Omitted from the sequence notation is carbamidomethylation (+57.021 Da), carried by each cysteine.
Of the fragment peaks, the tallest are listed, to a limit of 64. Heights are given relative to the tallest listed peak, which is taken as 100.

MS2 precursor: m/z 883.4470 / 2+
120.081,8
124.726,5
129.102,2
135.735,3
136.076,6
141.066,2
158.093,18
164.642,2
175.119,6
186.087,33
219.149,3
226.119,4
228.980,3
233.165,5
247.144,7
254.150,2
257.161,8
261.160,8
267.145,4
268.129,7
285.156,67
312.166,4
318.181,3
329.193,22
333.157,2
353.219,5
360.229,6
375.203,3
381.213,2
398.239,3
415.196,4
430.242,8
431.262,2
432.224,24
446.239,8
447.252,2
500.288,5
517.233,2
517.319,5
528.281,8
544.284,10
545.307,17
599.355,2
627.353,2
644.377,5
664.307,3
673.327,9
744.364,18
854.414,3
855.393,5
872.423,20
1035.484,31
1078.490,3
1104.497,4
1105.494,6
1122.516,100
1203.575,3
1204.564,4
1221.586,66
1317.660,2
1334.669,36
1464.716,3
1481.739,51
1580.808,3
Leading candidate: NAVFLVSYQAENTPGR
Certainty: confident
Not ruled out: none
Modifications: none | Calculated monoisotopic mass: 1764.8795 Da | Bond coverage: 13 of 15 | Observed mass: 1764.879 Da | Order not shown by the fragments: N1-A2, P14-G15
Fragment matches: 120.08 F immonium | 136.08 Y immonium | 158.09 a2 | 175.12 y1 | 186.09 b2 | 219.15 internal VF-CO | 233.17 internal FL-CO | 247.14 internal VF | 257.16 a3 | 261.16 internal FL | 267.15 b3-H2O | 268.13 b3-NH3 | 285.16 b3 | 312.17 y3-NH3 | 318.18 internal AVF | 329.19 y3 | 360.23 internal VFL | 415.20 b4-NH3 | 430.24 y4 | 431.26 internal AVFL | 432.22 b4 | 528.28 b5-NH3 | 544.28 y5 | 545.31 b5 | 627.35 b6-NH3 | 644.38 b6 | 673.33 y6 | 744.36 y7 | 854.41 y8-H2O | 855.39 y8-NH3 | 872.42 y8 | 1035.48 y9 | 1104.50 y10-H2O | 1105.49 y10-NH3 | 1122.52 y10 | 1203.58 y11-H2O | 1204.56 y11-NH3 | 1221.59 y11 | 1334.67 y12 | 1464.72 y13-NH3 | 1481.74 y13 | 1580.81 y14

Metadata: Conditions of this sample: organism: Metallosphaera javensis and Candidatus Micrarchaeota ARM-1; material: whole cells; treatment: co-culture with symbiont ARM-1. The digesting enzyme was trypsin. Spectra from Orbitrap Exploris 480, fragmentation method HCD.